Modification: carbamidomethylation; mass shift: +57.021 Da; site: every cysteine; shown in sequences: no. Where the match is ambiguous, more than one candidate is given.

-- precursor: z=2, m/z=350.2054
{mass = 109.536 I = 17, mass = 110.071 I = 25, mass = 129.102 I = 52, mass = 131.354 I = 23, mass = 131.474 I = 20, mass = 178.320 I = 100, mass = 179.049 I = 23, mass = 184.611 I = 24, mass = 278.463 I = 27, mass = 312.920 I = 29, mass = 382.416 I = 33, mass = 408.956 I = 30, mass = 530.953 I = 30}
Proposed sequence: KASPPTV (60%)
Explained peaks: no assignments

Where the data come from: The protease here was trypsin. Instrument of acquisition: Orbitrap Fusion Lumos.